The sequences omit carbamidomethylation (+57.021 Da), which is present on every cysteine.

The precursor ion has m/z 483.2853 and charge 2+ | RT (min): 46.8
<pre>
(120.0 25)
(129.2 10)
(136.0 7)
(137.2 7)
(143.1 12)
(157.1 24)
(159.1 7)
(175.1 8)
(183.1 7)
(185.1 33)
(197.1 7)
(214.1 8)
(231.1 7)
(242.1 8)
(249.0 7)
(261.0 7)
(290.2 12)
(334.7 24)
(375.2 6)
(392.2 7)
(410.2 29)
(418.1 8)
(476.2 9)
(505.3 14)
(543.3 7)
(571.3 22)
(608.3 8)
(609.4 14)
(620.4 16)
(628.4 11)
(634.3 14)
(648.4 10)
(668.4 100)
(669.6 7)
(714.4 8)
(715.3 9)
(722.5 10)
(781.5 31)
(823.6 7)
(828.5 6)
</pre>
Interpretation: ALIPSLEGR[Label:13C(6)15N(4)]
Chance of being right: 99%
Molecular formula: C36[13C]6H74N8[15N]4O13 | Precursor error: -2.1 ppm | Explained intensity: 43% | Bond coverage: 4 of 8 | Species: Homo sapiens | Neutral mass: 964.556 Da | Order taken from the database: A1-L2, S5-E7, G8-R9
Peak identities:
157.1,a2
185.1,y1 or b2
242.1,y2
334.7,y6^2
571.3,y5
668.4,y6
669.6,y6 isotope
781.5,y7

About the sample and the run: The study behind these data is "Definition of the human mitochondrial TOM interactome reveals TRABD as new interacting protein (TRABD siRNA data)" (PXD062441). Biological source: Homo sapiens. The sample: strain: HEK293 Flp-In T-REx; material: whole cell lysate; medium: SILAC DMEM high glucose with 10% dialyzed FBS; time: 72 h after siRNA transfection; silac mix: TRABD siRNA versus non-targeting siRNA. Enzymatic digestion was performed using trypsin. Mass spectrometer Orbitrap Ascend, fragmentation HCD. MS2 resolution: low (0.5 m/z tolerance).